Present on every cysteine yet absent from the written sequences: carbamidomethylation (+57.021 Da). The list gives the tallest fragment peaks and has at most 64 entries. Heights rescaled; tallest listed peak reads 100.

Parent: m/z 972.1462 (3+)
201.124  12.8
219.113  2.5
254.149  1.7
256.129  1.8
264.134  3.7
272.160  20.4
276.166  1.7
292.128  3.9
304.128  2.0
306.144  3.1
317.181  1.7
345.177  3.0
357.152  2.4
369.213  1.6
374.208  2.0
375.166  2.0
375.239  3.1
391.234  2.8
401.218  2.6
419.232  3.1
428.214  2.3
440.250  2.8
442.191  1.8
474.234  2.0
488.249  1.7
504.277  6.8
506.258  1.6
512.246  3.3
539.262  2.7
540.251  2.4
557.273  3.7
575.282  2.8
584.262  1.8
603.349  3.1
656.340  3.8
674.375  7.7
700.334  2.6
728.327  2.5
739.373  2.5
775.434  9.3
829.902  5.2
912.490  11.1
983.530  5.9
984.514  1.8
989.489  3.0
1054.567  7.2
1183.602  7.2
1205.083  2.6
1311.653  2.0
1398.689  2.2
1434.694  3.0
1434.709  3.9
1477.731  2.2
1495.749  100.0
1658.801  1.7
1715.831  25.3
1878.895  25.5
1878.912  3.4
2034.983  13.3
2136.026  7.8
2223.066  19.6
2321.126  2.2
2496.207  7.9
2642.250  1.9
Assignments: 276.17 -> y2 | 375.24 -> y3 | 504.28 -> y4 | 603.35 -> y5 | 674.38 -> y6 | 775.43 -> y7 | 912.49 -> y8 | 983.53 -> y9 | 1054.57 -> y10 | 1183.60 -> y11 | 1311.65 -> y12 | 656.34 -> y12^2 | 1398.69 -> y13 | 1495.75 -> y14 | 1658.80 -> y15 | 829.90 -> y15^2 | 1715.83 -> y16 | 1878.90 -> y17 | 989.49 -> y18^2 | 2034.98 -> y19 | 2136.03 -> y20 | 2223.07 -> y21 | 1205.08 -> y23^2 | 2496.21 -> y24 | 201.12 -> b2 | 272.16 -> b3 | 419.23 -> b4 | 506.26 -> b5 | 1477.73 -> y14-H2O | 739.37 -> y14-H2O^2 | 254.15 -> b3-H2O | 401.22 -> b4-H2O | 488.25 -> b5-H2O | 575.28 -> b6-H2O | 391.23 -> a4 | 219.11 -> AF internal | 306.14 -> AFS internal | 345.18 -> VSTG internal | 442.19 -> PSQE internal | 584.26 -> PSQEAA internal
First choice: SIAFSSVSTGVYGYPSQEAAHTAVEVTR - 99%
Modifications: none
Calculated monoisotopic mass: 2913.4145 Da
Bond coverage: 24 of 27
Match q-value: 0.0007
Measured neutral mass: 2913.417 Da
Residues whose order the peaks leave open: S1-I2, S6-V7, T27-R28

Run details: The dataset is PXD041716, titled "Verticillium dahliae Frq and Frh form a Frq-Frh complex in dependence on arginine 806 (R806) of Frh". Origin (species): Verticillium dahliae JR2. Experimental condition: strain: JR2; material: mycelium; medium: simulated xylem medium; time: 2 days; extract: GFP pull-down eluate. Digested with trypsin. Acquisition was done on Q Exactive HF. Where isotope peaks gave a fragment's charge, it was converted to its singly charged m/z.